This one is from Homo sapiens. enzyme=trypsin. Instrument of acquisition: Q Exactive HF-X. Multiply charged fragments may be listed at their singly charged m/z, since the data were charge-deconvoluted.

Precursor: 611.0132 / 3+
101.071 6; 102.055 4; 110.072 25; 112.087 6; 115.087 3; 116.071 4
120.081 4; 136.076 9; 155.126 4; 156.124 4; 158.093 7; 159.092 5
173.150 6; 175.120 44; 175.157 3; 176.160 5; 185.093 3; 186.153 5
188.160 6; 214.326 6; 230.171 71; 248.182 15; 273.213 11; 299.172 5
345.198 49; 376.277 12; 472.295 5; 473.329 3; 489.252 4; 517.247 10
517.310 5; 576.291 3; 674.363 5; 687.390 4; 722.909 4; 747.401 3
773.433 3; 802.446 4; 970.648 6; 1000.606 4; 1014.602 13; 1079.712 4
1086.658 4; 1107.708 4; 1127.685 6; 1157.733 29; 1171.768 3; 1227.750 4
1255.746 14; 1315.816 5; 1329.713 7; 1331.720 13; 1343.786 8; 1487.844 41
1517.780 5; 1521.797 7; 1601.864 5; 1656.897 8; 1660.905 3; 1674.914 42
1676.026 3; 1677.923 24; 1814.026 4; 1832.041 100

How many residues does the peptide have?
Number of residues: 12.

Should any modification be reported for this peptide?
Yes, the peptide is modified: a TMT 6/10/11-plex tag on the N-terminus, deamidation on N1 and a TMT 6/10/11-plex tag on K6.

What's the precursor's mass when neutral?
With 1.00728 as the proton mass, (m/z − 1.00728) × 3 = 1830.018 Da.

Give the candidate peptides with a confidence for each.
(tmt)-N(deam)GSPAK(tmt)LQWSQR - 0.99

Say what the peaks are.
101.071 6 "Imm-Q"; 102.055 4 "none"; 110.072 25 "none"; 112.087 6 "Imm-R-NH3"; 115.087 3 "none"; 116.071 4 "none"
120.081 4 "none"; 136.076 9 "none"; 155.126 4 "none"; 156.124 4 "none"; 158.093 7 "y(1)-NH3"; 159.092 5 "Imm-W"
173.150 6 "none"; 175.120 44 "y(1)"; 175.157 3 "none"; 176.160 5 "none"; 185.093 3 "none"; 186.153 5 "none"
188.160 6 "none"; 214.326 6 "none"; 230.171 71 "intact tag"; 248.182 15 "none"; 273.213 11 "none"; 299.172 5 "none"
345.198 49 "b(1)"; 376.277 12 "none"; 472.295 5 "none"; 473.329 3 "none"; 489.252 4 "b(3)"; 517.247 10 "none"
517.310 5 "none"; 576.291 3 "y(4)"; 674.363 5 "none"; 687.390 4 "none"; 722.909 4 "none"; 747.401 3 "none"
773.433 3 "none"; 802.446 4 "none"; 970.648 6 "none"; 1000.606 4 "none"; 1014.602 13 "b(6)"; 1079.712 4 "none"
1086.658 4 "none"; 1107.708 4 "none"; 1127.685 6 "b(7)"; 1157.733 29 "none"; 1171.768 3 "none"; 1227.750 4 "a(8)"
1255.746 14 "b(8)"; 1315.816 5 "none"; 1329.713 7 "none"; 1331.720 13 "none"; 1343.786 8 "none"; 1487.844 41 "none"
1517.780 5 "none"; 1521.797 7 "none"; 1601.864 5 "none"; 1656.897 8 "none"; 1660.905 3 "none"; 1674.914 42 "none"
1676.026 3 "none"; 1677.923 24 "none"; 1814.026 4 "none"; 1832.041 100 "none"

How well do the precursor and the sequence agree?
Referenced to the computed m/z of 611.0124, the error is +1.3 ppm.

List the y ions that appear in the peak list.
y1 and y4.

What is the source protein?
Laminin subunit gamma-2 (LAMC2, Q13753), residues 224 to 235.